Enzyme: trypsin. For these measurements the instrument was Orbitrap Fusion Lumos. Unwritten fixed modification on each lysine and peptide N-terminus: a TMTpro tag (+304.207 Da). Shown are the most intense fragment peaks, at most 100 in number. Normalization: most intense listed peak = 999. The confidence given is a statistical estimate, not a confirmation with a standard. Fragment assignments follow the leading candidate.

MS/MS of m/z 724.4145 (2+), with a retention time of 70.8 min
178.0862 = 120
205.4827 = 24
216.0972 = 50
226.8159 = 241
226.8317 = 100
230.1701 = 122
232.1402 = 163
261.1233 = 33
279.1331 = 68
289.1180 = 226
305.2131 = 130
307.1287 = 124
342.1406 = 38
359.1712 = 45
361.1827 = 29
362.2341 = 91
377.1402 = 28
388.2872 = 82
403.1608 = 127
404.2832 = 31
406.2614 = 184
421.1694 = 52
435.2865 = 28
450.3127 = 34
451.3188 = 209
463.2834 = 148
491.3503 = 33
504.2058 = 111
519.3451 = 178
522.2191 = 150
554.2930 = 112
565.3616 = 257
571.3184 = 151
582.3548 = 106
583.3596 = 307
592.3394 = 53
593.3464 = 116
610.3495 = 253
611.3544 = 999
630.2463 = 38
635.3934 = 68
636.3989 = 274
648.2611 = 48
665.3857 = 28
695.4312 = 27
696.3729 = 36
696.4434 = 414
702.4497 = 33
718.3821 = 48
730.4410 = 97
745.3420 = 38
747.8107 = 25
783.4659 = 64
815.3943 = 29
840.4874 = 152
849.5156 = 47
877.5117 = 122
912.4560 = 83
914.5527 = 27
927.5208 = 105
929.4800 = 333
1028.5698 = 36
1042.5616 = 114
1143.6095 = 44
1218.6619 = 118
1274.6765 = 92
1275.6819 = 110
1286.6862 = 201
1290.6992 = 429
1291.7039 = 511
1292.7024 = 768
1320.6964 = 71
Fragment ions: 232.1402: y2+, 361.1827: y3+, 571.3184: y5+, 718.3821: y6+, 929.4800: y8+, 1042.5616: y9+, 406.2614: b1+, 519.3451: b2+, 730.4410: b4+, 877.5117: b5+, 554.2930: y5-NH3+, 912.4560: y8-NH3+, 491.3503: a2+, 702.4497: a4+, 849.5156: a5+, 305.2131: cleaved tag
Candidate sequences:
* TLPNFPIEGR 99%
Mods: only the fixed ones; Chemical formula: C60[13C]7H107N15[15N]2O18; Precursor mass error: -0.8 ppm; Share of listed intensity explained: 19%; Bond coverage: 6 of 9; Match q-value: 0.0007; Order taken from the database: P3-N4, P6-I7, G9-R10